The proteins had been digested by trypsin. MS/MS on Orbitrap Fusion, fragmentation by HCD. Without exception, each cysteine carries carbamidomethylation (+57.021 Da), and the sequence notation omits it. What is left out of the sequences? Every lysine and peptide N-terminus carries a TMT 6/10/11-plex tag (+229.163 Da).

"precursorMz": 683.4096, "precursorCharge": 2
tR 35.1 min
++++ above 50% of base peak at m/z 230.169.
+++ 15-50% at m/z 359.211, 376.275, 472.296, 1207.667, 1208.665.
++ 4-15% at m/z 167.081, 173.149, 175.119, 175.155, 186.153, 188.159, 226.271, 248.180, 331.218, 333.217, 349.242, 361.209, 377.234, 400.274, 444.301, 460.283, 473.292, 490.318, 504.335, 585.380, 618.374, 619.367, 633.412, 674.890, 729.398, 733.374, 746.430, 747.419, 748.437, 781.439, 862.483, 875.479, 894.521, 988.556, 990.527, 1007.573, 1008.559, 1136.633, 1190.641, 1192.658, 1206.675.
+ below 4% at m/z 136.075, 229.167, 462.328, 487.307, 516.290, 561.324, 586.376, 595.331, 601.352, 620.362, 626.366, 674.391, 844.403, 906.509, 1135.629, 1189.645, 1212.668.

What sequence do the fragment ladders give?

The precursor ion at m/z 683.4096 carries charge 2+, so its neutral mass is 1364.805 Da.

For the y series, read from the C-terminus and start from water plus a proton (19.018):
y1 376.275: +357.257 = K(+229.16)
y2 504.335: +128.060 = Q
y3 618.374: +114.039 = N
y4 781.439: +163.065 = Y
y5 894.521: +113.082 = L/I
Last y ion to whole peptide (MH+): 471.29 = tentatively E + L/I, after taking off the terminal +229.16, order unknown

Take a proton (1.007) as the start and read the b series from the N-terminus:
b1 359.211: +358.204 = E with the terminal +229.16
b2 472.296: +113.085 = L/I
b3 585.380: +113.084 = L/I
b4 748.437: +163.057 = Y
b5 862.483: +114.046 = N
Step from the last b ion to MH+ less water: 485.32 = tentatively K(+229.16) + Q, order unknown

The assignment is ELIYNQK, and calculation gives its mass as 1364.807 Da. The steps do not tell L from I, so the letters chosen there are not shown by the ladders.

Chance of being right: 99%
Fragment annotation: 376.275 -> y1+; 504.335 -> y2+; 618.374 -> y3+; 781.439 -> y4+; 894.521 -> y5+; 359.211 -> b1+; 472.296 -> b2+; 585.380 -> b3+; 748.437 -> b4+; 862.483 -> b5+; 487.307 -> y2-NH3+; 601.352 -> y3-NH3+; 331.218 -> a1+; 444.301 -> a2+; 674.890 -> parent-NH3++; 136.075 -> immonium Y; 230.169 -> whole tag